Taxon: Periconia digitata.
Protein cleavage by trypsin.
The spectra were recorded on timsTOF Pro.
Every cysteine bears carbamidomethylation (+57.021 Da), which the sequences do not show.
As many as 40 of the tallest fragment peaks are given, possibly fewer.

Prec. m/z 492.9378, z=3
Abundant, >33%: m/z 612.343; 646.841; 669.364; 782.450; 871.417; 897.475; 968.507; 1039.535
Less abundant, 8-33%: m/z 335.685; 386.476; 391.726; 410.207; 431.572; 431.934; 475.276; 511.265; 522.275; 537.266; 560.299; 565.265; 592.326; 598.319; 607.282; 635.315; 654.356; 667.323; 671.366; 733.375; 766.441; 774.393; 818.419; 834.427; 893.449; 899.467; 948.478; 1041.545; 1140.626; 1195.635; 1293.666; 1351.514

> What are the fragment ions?
669.364 y6; 968.507 y9; 1039.535 y10; 897.475 y8; 646.841 y13^2; 782.450 y7; 612.343 y5; 511.265 y10-18^2; 475.276 y4; 1195.635 y12; 598.319 y12^2; 391.726 y7^2

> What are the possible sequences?
LAPGVAADIGHINTK
P(correct): 0.99

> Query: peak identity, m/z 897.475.
At m/z 897.475: y8, corresponding to the last 8 residues (DIGHINTK), charge 1+.

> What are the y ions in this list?
y4, y5, y6, y7, y8, y9, y10, y12 and y13.